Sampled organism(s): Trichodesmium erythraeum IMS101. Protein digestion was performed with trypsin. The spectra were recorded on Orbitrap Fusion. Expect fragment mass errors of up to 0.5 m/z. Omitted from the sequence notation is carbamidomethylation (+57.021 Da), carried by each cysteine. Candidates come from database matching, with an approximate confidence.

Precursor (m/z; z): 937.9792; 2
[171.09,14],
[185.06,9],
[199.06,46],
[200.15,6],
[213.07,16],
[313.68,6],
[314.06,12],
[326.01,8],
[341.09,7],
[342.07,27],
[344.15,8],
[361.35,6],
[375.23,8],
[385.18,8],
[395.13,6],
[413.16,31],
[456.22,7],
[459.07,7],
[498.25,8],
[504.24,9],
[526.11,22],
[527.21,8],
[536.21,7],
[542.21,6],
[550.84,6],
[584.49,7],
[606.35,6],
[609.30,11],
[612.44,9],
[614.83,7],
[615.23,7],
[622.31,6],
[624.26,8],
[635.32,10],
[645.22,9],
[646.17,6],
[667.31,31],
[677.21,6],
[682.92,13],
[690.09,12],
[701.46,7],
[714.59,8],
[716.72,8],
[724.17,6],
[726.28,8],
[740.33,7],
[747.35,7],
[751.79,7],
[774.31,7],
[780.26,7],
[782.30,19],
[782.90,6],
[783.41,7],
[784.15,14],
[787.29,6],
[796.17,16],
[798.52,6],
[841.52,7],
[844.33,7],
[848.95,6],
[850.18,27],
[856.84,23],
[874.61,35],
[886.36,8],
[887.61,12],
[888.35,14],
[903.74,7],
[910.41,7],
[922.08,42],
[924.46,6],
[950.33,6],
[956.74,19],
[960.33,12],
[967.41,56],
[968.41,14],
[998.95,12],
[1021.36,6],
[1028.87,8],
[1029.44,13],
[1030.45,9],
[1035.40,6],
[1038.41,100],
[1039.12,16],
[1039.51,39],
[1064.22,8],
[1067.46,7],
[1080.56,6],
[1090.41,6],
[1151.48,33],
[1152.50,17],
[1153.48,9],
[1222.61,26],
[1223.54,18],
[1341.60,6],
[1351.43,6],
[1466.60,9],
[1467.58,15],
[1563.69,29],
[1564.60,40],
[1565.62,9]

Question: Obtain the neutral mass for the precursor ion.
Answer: Computed: 1873.944 Da. Method: (m/z − 1.00728) × 2.

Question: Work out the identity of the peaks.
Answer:
y3 +VTR	375.23
y4 +E	504.24
y5 +Y	667.31
y6 +D	782.30
y7 +Q	910.41
y8 +G	967.41
y9 +A	1038.41
y10 +I	1151.48
y11 +A	1222.61
y13 +DE	1466.60
y14 +P	1563.69
y16^2 +VI	888.35
b2 +VV	199.06
y8-17	950.33
y9-17	1021.36
b6-18	635.32
a2	171.09
y8 M+1	968.41
y10 M+1	1152.50
y11 M+1	1223.54

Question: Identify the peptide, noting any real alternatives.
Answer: VVIPDEAIAGQDYEVTR (very high, 99%)

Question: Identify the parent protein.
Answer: Na-Ca exchanger/integrin-beta4 (Tery_3408, Q10Z15), residues 249 to 265.

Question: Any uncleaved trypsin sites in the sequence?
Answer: Count: 0.

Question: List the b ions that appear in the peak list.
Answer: b2.

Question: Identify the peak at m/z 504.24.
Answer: The peak at m/z 504.24 is assigned to y4, which represents the last 4 residues (EVTR), charge 1+.